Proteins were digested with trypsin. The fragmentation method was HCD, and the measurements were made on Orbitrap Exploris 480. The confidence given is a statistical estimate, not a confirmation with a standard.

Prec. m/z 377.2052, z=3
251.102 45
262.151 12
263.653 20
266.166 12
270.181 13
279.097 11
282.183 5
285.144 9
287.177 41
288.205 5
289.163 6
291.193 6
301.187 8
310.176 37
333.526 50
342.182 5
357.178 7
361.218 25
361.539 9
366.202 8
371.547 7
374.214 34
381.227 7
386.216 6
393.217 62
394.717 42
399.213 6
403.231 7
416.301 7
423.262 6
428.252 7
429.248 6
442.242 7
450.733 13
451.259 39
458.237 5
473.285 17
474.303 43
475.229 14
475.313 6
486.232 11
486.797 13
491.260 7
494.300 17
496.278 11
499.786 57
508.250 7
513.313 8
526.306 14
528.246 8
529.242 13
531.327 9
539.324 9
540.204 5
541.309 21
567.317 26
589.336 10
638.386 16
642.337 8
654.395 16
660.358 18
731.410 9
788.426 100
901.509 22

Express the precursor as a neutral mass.
The m/z less the proton mass (1.00728), all multiplied by 3, is 1128.594 Da.

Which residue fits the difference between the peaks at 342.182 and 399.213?
Gap 57.031: glycine (G), residue mass 57.021.

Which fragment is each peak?
- y4++, 266.17
- y9+++, 333.53
- b3, 342.18
- y6++, 366.20
- y7++, 394.72
- b4, 399.21
- y3, 416.30
- y8++, 451.26
- y9++, 499.79
- y4-H2O, 513.31
- y4, 531.33
- y5, 660.36
- y6, 731.41
- y7, 788.43
- y8, 901.51

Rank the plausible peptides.
MPIGAEDRLK (prob. 99%)